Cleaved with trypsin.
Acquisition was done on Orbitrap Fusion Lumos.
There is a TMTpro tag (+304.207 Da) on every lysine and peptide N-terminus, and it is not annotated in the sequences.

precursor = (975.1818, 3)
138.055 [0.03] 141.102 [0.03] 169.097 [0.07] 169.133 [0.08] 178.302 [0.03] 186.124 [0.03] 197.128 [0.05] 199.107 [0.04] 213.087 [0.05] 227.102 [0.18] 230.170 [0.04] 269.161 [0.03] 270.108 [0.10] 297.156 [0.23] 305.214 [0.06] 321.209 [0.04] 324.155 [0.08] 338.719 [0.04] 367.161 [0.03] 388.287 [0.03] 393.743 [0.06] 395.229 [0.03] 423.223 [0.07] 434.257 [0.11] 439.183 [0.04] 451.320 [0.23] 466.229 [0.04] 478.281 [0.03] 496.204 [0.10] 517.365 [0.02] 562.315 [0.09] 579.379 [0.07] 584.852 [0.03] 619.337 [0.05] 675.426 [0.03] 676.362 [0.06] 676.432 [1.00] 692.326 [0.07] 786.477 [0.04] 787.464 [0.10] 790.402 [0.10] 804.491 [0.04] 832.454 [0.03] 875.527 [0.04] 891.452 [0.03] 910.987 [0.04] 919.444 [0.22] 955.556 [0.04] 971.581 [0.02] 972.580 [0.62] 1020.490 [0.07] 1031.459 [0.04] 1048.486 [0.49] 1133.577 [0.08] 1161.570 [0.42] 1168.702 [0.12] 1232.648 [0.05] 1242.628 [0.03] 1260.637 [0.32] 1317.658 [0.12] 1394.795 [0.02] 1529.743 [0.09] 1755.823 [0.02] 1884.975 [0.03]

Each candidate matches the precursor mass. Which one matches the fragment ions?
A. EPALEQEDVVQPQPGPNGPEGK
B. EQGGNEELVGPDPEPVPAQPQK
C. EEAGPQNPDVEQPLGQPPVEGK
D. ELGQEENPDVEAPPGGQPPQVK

Answer: B (EQGGNEELVGPDPEPVPAQPQK).

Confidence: almost certain, 99%
Fragment matches:
m/z 451.320: y1+
m/z 579.379: y2+
m/z 676.432: y3+
m/z 338.719: y3++
m/z 804.491: y4+
m/z 875.527: y5+
m/z 972.580: y6+
m/z 1168.702: y8+
m/z 584.852: y8++
m/z 1394.795: y10+
m/z 832.454: y13++
m/z 434.257: b1+
m/z 562.315: b2+
m/z 619.337: b3+
m/z 676.362: b4+
m/z 790.402: b5+
m/z 919.444: b6+
m/z 1048.486: b7+
m/z 1161.570: b8+
m/z 1260.637: b9+
m/z 1317.658: b10+
m/z 1529.743: b12+
m/z 1755.823: b14+
m/z 786.477: y4-H2O+
m/z 787.464: y4-NH3+
m/z 955.556: y6-NH3+
m/z 478.281: y6-NH3++
m/z 1031.459: b7-NH3+
m/z 1242.628: b9-H2O+
m/z 891.452: a6+
m/z 1020.490: a7+
m/z 1133.577: a8+
m/z 1232.648: a9+
m/z 141.102: internal PA-CO
m/z 169.097: internal PA
m/z 169.133: internal PV-CO
m/z 197.128: internal PV
m/z 199.107: internal PE-CO
m/z 213.087: internal PD
m/z 227.102: internal PE
m/z 270.108: internal GPD
m/z 297.156: internal PAQ
m/z 324.155: internal PEP
m/z 367.161: internal GPDP
m/z 423.223: internal PEPV
m/z 439.183: internal PDPE
m/z 305.214: intact tag